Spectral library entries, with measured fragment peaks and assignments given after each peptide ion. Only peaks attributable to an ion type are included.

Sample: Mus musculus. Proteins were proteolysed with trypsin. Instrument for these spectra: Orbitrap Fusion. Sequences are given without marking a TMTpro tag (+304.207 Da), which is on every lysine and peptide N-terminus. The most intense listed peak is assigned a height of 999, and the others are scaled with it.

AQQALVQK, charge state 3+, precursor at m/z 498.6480
- 226.164 | 43 [y1²⁺]
- 228.135 | 57 [VQ internal]
- 281.680 | 174 [y2-NH3²⁺]
- 305.215 | 263 [tag ion]
- 348.258 | 60 [a1]
- 376.253 | 796 [b1]
- 451.321 | 705 [y1]
- 476.317 | 63 [a2]
- 504.312 | 963 [b2]
- 561.370 | 71 [y2-H2O]
- 562.354 | 298 [y2-NH3]
- 579.380 | 496 [y2]
- 604.376 | 112 [a3]
- 632.370 | 913 [b3]
- 675.414 | 140 [a4]
- 678.449 | 240 [y3]
- 686.382 | 54 [b4-NH3]
- 703.408 | 999 [b4]
- 791.533 | 89 [y4]
- 816.492 | 230 [b5]
Confidence in the match: very high